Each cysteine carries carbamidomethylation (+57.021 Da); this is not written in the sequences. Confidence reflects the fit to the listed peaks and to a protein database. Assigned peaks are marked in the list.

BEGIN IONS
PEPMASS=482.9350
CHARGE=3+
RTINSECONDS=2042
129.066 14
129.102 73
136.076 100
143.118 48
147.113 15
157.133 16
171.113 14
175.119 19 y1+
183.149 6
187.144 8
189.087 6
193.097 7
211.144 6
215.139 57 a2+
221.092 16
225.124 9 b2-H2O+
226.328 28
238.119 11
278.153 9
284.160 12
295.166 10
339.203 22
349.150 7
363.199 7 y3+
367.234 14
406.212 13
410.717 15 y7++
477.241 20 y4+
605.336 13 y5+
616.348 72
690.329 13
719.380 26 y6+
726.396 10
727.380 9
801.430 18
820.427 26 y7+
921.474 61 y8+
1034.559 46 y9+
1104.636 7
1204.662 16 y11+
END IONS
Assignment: EIGILTTNKNTSR, firm
Elemental formula: C60H107N19O22 | Matched intensity: 35% | Bonds covered: 9 of 12 | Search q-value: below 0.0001 | Stretches of unproven order: E1-I2, G3-I4, T11-S12

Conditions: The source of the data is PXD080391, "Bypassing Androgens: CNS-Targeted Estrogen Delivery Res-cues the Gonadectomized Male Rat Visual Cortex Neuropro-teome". The sample under study is from Rattus norvegicus. The study asks how androgen deprivation by orchiectomy changes the visual cortex proteome of male Brown Norway rats. It also tests whether brain-targeted estradiol delivery from DHED prodrug eye drops reverses these changes. The discovery comparison is intact (naive) versus orchiectomized rats, n=5 each; a second set compares orchiectomized rats given DHED or vehicle eye drops for 21 days. The protein sample was treated with trypsin for digestion. Measured on Orbitrap Exploris 480.